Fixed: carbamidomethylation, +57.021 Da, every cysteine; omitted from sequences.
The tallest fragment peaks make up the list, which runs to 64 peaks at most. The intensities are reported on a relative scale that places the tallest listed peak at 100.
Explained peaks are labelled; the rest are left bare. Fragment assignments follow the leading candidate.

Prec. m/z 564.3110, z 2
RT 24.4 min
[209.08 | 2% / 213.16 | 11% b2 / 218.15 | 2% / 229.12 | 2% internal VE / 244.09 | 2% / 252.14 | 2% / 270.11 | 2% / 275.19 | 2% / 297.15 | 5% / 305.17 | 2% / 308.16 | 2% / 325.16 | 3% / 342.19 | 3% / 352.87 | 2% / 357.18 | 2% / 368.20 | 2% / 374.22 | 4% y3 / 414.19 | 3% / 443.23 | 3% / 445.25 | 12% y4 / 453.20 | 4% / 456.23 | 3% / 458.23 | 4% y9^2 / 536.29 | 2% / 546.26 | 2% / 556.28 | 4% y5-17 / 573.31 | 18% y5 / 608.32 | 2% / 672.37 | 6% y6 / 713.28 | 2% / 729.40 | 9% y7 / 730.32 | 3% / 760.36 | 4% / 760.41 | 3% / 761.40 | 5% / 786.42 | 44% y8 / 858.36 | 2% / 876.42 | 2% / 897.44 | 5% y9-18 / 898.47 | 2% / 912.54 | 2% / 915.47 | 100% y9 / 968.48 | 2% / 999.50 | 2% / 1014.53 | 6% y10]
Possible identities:
1) LVEGGVQAQAR (confidence 99%)
PTMs: none
Precursor error: -1.8 ppm
Explained intensity: 74%
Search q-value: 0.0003
Protein: Reactive intermediate imine deaminase A homolog (A0A8K9WQF6)
Protein positions: 46-56
Protein's organism: Oncorhynchus mykiss
Precursor neutral mass: 1126.607 Da
Residues whose order the peaks leave open: Q9-R11

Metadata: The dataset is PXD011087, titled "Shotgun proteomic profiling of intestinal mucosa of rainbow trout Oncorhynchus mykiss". Sampled organism(s): Oncorhynchus mykiss. Sample conditions: material: posterior intestinal mucosa; treatment: Yersinia ruckeri biotype 2 (A7959-11) bath exposure; time: 3 days post exposure; extract: FASP tryptic digest. Cleaved with trypsin. Tandem mass spectra were obtained on TripleTOF 5600.